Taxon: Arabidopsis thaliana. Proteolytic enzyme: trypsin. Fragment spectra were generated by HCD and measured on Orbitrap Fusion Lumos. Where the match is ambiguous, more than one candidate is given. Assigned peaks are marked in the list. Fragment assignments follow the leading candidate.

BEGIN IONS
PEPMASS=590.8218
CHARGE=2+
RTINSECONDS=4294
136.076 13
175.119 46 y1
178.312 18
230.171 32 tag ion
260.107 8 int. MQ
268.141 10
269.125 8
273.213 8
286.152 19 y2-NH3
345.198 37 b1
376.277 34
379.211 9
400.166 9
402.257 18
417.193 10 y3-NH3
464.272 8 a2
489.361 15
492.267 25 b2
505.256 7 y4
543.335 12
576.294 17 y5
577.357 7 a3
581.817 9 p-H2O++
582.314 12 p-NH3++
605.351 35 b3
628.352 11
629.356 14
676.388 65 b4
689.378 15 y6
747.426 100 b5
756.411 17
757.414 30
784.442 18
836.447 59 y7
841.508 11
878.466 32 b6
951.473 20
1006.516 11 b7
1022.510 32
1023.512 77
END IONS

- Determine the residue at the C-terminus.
  Arginine, written R.

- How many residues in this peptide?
  8 residues long.

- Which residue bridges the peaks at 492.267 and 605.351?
  They sit 113.084 apart, and that matches leucine or isoleucine (L/I) (residue mass 113.084).

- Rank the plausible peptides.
  [TMT6plex]-DFLAAMQR
Posterior probability: 0.99

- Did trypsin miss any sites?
  No missed cleavages.

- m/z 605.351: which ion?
  m/z 605.351 is assigned as b3, that is, the first 3 residues (DFL), charge 1+.

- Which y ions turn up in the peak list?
  y1, y4, y5, y6 and y7.

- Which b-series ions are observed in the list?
  b1, b2, b3, b4, b5, b6 and b7.